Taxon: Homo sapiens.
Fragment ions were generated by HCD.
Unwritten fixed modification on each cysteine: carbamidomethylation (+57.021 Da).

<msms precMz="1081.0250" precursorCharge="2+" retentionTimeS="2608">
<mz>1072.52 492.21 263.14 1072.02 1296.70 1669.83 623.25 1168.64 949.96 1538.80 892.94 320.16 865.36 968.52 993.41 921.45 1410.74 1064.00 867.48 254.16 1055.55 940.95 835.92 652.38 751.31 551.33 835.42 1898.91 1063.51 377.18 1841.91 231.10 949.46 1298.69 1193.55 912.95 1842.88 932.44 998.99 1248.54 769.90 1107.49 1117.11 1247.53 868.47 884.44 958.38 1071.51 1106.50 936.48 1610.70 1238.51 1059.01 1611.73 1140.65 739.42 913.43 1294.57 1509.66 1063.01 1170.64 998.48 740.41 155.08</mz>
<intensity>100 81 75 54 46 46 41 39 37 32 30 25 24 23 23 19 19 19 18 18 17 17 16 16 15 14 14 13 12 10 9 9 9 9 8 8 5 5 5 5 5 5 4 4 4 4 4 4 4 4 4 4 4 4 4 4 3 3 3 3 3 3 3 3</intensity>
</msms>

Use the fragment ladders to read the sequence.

Converting the precursor at m/z 1081.0250 (2+) to neutral mass gives 2160.035 Da.

From the C-terminus, the y series, with water plus one proton (19.018) as its origin:
y2 263.14: +244.12 = maybe F + P, or L/I + M; order not shown
y3 320.16: +57.02 = G
y4 377.18: +57.02 = G
y5 492.21: +115.03 = a mass that would fit D
y6 623.25: +131.04 = M
y7 751.31: +128.06 = Q
y8 865.36: +114.05 = N
y9 993.41: +128.05 = Q
y10 1106.50: +113.09 = L/I
y11 1193.55: +87.05 = S
Step from the last y ion to MH+: 967.49 = residues left unassigned

Series: b; read from: N-terminus; start: a proton (1.007):
b2 254.16: +253.15 = maybe P + R; order not shown
b? 551.33: +297.17 = residues left unassigned
b? 652.38: +101.05 = T
b? 739.42: +87.04 = S
b? 867.48: +128.06 = Q
b? 968.52: +101.04 = T
b? 1055.55: +87.03 = S
b? 1168.64: +113.09 = L/I
b? 1296.70: +128.06 = Q
b? 1410.74: +114.04 = N
b? 1538.80: +128.06 = Q
b? 1669.83: +131.03 = M
b? 1898.91: +229.08 = maybe D + N; order not shown
The gap from the last b ion to the whole peptide (MH+, less water) is 244.12, which corresponds to maybe F + P, or L/I + M; order not shown

Result: {253.15}{297.17}TSQTSLQNQM{115.03}GG{244.12}, incomplete where a mass is shown. Any L could be I.

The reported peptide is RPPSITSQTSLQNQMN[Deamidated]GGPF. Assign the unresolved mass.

253.15: RP, 253.154 by calculation
297.17: PSI, 297.169 by calculation
115.03: N[Deamidated], 115.027 by calculation
244.12: PF, 244.121 by calculation
Its calculated mass is 2160.027 Da, and the precursor gives 2160.035.

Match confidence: 99%
Identified fragments: [(263.14, "y2"), (320.16, "y3"), (377.18, "y4"), (492.21, "y5"), (623.25, "y6"), (751.31, "y7"), (865.36, "y8"), (993.41, "y9"), (1106.50, "y10"), (1193.55, "y11"), (1294.57, "y12"), (1509.66, "y14"), (1610.70, "y15"), (254.16, "b2"), (551.33, "b5"), (652.38, "b6"), (739.42, "b7"), (867.48, "b8"), (968.52, "b9"), (1055.55, "b10"), (1168.64, "b11"), (1296.70, "b12"), (1410.74, "b13"), (1538.80, "b14"), (769.90, "b14++"), (1669.83, "b15"), (835.42, "b15++"), (892.94, "b16++"), (1841.91, "b17"), (921.45, "b17++"), (1898.91, "b18"), (949.96, "b18++"), (998.48, "b19++"), (884.44, "b16-NH3++"), (912.95, "b17-NH3++"), (940.95, "b18-H2O++"), (1140.65, "a11"), (1072.02, "prec-H2O++"), (1072.52, "prec-NH3++"), (155.08, "GP internal"), (835.92, "b15++ isotope"), (998.99, "b19++ isotope")]